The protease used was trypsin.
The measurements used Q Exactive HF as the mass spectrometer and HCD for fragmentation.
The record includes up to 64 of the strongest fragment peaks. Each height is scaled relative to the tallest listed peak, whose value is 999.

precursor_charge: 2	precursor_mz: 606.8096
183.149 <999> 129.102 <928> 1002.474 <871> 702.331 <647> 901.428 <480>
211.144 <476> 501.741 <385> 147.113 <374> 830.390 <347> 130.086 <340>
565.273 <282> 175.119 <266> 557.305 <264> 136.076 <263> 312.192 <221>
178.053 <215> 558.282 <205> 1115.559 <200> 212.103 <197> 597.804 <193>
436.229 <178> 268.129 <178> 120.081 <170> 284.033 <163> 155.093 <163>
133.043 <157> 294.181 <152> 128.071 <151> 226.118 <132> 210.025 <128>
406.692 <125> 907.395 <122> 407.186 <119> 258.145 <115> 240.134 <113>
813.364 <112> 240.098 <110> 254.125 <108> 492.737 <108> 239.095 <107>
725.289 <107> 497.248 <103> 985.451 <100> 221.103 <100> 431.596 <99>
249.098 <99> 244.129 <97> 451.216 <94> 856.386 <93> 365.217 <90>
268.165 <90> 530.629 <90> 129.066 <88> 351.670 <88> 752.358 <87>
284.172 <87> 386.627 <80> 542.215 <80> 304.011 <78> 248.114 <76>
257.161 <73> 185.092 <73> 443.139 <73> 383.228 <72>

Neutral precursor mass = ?
Neutral mass = 2 × (m/z − 1.00728) = 1211.605 Da.

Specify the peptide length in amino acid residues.
It contains 10 residues.

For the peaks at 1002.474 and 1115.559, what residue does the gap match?
Observed 113.085, residue mass 113.084, matched to leucine or isoleucine (L/I).

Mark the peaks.
175.119 y_1
436.229 y_3
565.273 y_4
702.331 y_5
351.670 y_5^2+
830.390 y_6
901.428 y_7
451.216 y_7^2+
1002.474 y_8
501.741 y_8^2+
1115.559 y_9
558.282 y_9^2+
211.144 b_2
312.192 b_3
383.228 b_4
813.364 y_6-NH3
406.692 y_6-H2O^2+
407.186 y_6-NH3^2+
985.451 y_8-NH3
492.737 y_8-H2O^2+
294.181 b_3-H2O
365.217 b_4-H2O
183.149 a_2
597.804 precursor-H2O^2+
120.081 imm. F

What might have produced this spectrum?
PLTAQHENFR (very high, 99%)

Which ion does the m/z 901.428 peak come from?
The ion y_7 gives the peak at m/z 901.428; it corresponds to the last 7 residues (AQHENFR), charge 1+.

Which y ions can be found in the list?
y1, y3, y4, y5, y6, y7, y8 and y9.

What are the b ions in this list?
b2, b3 and b4.